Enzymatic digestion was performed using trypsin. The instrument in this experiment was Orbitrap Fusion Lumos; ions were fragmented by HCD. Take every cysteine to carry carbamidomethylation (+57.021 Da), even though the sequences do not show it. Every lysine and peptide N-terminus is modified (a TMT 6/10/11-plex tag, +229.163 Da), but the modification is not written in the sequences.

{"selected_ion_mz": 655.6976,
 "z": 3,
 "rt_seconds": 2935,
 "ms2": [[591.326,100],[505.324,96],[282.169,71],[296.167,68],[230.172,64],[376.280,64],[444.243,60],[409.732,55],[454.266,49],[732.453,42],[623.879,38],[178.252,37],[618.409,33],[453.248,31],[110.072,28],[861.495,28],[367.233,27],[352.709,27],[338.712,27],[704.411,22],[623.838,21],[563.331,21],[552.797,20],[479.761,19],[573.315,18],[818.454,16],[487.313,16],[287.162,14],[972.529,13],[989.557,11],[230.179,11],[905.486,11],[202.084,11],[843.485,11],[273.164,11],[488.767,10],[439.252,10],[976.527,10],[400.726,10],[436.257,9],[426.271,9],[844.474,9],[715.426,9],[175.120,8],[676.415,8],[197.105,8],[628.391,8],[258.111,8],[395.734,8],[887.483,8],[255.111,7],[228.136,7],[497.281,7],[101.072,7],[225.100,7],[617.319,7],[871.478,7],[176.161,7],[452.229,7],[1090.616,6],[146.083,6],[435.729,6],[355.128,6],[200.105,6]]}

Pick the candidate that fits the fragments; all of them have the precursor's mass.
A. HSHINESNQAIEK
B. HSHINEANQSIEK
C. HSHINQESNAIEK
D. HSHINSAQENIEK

Result: D, HSHINSAQENIEK. Matching b and y ions: 11 for A, 11 for B, 11 for C and 20 for D.

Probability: 99%
Ion assignments: y1 (376.280) | y2 (505.324) | y3 (618.409) | y4 (732.453) | y5 (861.495) | y6 (989.557) | b1 (367.233) | b2 (454.266) | b3 (591.326) | b3++ (296.167) | b4 (704.411) | b4++ (352.709) | b5 (818.454) | b5++ (409.732) | b6 (905.486) | b6++ (453.248) | b7 (976.527) | b7++ (488.767) | b8++ (552.797) | b9++ (617.319) | y2-H2O (487.313) | y4-NH3 (715.426) | y5-H2O (843.485) | y5-NH3 (844.474) | y6-NH3 (972.529) | b2-H2O (436.257) | b3-H2O (573.315) | b3-H2O++ (287.162) | b5-H2O++ (400.726) | b6-H2O (887.483) | b6-H2O++ (444.243) | b7-H2O++ (479.761) | a2 (426.271) | a3 (563.331) | a4 (676.415) | int. SH-CO (197.105) | int. AQ (200.105) | int. NS (202.084) | int. SH (225.100) | int. IN (228.136) | int. QE (258.111) | int. SHIN (452.229) | imm Q (101.072) | imm H (110.072) | intact tag (230.172)